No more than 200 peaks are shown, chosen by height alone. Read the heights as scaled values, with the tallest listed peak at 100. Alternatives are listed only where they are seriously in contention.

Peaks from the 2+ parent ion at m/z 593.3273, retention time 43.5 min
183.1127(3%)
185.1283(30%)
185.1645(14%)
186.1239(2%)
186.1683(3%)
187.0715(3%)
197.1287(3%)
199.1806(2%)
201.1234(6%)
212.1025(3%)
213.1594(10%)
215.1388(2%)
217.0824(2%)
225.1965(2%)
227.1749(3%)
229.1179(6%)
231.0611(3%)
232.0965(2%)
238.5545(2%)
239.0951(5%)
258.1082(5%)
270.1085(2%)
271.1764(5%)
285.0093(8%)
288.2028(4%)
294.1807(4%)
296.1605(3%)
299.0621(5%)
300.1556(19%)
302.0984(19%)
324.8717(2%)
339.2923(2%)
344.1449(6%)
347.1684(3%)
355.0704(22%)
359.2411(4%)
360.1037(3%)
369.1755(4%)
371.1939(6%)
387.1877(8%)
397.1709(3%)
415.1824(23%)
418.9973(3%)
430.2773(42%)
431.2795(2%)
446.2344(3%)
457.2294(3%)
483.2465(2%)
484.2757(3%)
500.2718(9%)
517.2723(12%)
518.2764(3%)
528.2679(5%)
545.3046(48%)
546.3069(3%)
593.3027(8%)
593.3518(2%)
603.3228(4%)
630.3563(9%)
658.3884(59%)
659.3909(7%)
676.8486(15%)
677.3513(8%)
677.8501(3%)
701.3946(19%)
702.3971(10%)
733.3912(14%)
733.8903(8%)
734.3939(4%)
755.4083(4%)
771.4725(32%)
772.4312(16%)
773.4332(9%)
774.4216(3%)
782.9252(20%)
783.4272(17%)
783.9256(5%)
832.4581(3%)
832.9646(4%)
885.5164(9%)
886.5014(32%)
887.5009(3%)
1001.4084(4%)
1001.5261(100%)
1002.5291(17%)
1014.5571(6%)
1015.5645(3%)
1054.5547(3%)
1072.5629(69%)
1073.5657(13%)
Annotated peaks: 185.1283 b2, 187.0715 int. AD, 199.1806 int. LL-28, 201.1234 int. DL-28, 227.1749 int. LL, 229.1179 int. DL, 231.0611 int. DD, 258.1082 int. DAA, 271.1764 y2-17, 288.2028 y2, 300.1556 b3, 302.0984 int. ADD, 344.1449 int. DDL, 359.2411 y3, 371.1939 int. LDAA, 387.1877 a4, 397.1709 b4-18, 415.1824 b4, 430.2773 y4, 431.2795 y4 iso1, 457.2294 int. DDLL, 500.2718 a5, 528.2679 b5, 545.3046 y5, 546.3069 y5 iso1, 658.3884 y6, 659.3909 y6 iso1, 771.4725 y7, 886.5014 y8, 887.5009 y8 iso1, 1001.5261 y9, 1002.5291 y9 iso1, 1054.5547 y10-18, 1072.5629 y10, 1073.5657 y10 iso1
Top hit: IADDLLDAAIR
Reliability: 0.99
Next best: none
Theoretical neutral mass: 1184.6401 Da; Error: -0.0 ppm; Explained intensity: 63%; Bond coverage: 9 of 10; From protein: AslB/AtsB family protein (CT0792, Q8KE97); Stretches of unproven order: I10-R11

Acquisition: The sample comes from Chlorobaculum tepidum TLS. Recorded for this sample: material: extracellular sulfur globules; time: 40 hours post incubation. Proteolytic enzyme: trypsin. Peptide fragmentation: HCD.